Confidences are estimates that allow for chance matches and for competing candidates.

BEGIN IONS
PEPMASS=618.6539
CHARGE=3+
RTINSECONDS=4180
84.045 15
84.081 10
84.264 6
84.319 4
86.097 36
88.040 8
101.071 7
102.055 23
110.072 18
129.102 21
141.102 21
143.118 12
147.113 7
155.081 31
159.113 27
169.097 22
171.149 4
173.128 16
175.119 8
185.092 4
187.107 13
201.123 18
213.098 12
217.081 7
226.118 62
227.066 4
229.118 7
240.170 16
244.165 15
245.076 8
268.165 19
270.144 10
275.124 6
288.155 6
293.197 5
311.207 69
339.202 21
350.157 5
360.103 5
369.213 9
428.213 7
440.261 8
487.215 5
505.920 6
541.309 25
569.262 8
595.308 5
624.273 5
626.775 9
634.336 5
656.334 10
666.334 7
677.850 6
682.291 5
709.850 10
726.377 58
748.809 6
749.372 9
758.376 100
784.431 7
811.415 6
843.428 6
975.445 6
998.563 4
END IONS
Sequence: APGIPSGM[Oxidation]ETLKDTPAPR, firm, 99%
Mods: oxidation on M8
Chemical formula: C79H132N22O27S
Mass error: +2.5 ppm
Matched intensity: 62%
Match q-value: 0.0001
Protein's organism: Homo sapiens
Neutral mass: 1852.940 Da
Assigned peaks:
mz,ion
175.119,y1
440.261,y4
541.309,y5
656.334,y6
784.431,y7
998.563,y9
666.334,y12^2
709.850,y13^2
758.376,y14^2
843.428,y16^2
169.097,b2
226.118,b3
339.202,b4
634.336,y12-CH4SO^2
677.850,y13-CH4SO^2
726.377,y14-CH4SO^2
749.372,y14-H2O^2
141.102,a2
311.207,a4
268.165,int PGI
270.144,int TPA
84.045,imm E-H2O
84.081,imm K-NH3
86.097,imm L/I
88.040,imm D
102.055,imm E

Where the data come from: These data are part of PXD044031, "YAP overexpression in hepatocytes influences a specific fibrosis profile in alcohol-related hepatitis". Taxon: Homo sapiens. Sample details: material: liver tissue; extract: insoluble fraction (RIPA pellet re-extraction). The proteins were cleaved with trypsin. Precursors were fragmented using HCD; instrument: Q Exactive Plus.